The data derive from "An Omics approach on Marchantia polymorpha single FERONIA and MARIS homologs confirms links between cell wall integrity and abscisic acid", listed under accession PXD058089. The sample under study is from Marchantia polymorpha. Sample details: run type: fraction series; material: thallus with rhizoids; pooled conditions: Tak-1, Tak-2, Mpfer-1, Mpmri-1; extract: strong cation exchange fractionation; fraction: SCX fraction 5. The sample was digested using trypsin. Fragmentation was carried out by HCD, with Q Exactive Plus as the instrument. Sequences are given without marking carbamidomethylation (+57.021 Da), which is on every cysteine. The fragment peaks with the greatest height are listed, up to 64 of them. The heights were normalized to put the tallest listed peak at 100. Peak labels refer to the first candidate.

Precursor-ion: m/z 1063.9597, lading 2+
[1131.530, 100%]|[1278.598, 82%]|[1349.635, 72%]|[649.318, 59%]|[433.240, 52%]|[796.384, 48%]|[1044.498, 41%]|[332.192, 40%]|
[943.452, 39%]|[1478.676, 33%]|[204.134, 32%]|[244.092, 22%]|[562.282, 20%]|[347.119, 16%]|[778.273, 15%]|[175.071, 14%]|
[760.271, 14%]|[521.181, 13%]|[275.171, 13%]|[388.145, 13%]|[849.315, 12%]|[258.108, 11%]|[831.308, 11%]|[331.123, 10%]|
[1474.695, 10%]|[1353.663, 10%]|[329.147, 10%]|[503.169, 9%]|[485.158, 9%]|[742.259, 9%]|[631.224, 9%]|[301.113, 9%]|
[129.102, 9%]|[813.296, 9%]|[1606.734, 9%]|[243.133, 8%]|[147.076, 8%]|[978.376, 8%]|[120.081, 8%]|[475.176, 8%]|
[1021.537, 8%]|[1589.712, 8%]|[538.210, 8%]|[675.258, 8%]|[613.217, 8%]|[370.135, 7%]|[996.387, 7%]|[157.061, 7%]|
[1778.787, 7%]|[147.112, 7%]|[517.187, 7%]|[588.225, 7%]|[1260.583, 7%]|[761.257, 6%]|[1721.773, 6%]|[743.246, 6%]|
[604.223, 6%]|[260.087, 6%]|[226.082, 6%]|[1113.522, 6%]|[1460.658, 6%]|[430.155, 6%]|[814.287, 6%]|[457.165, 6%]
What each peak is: 147.11 y1 +K, 204.13 y2 +G, 275.17 y3 +A, 332.19 y4 +G, 433.24 y5 +T, 562.28 y6 +E, 649.32 y7 +S, 796.38 y8 +F, 943.45 y9 +F, 1044.50 y10 +T, 1131.53 y11 +S, 1278.60 y12 +F, 1349.64 y13 +A, 1478.68 y14 +E, 1606.73 y15 +Q, 1721.77 y16 +D, 1778.79 y17 +G, 175.07 b2 +SS, 521.18 b6, 849.32 b9 +QEA, 996.39 b10 +F, 129.10 y1-H2O, 1113.52 y11-H2O, 1260.58 y12-H2O, 1460.66 y14-H2O, 1589.71 y15-NH3, 157.06 b2-H2O, 244.09 b3-H2O, 331.12 b4-H2O, 388.15 b5-H2O, 503.17 b6-H2O, 760.27 b8-H2O, 761.26 b8-NH3, 831.31 b9-H2O, 978.38 b10-H2O, 147.08 a2, 258.11 internal-QE, 260.09 internal-SGD, 301.11 internal-GDQ, 329.15 internal-QEA, 347.12 internal-SSGD, 430.16 internal-GDQE, 120.08 immonium F
ID: SSSSGDQEAFSTFFSETGAGK
Match confidence: almost certain, 99%
Runners-up: n/a
Mods: none
Formula: C90H131N23O37
Theoretical neutral mass: 2125.9076 Da
Error: -1.3 ppm
Intensity explained: 84%
Cleavages seen: 18 of 20
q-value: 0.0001
Species: Marchantia polymorpha
Neutral mass: 2125.905 Da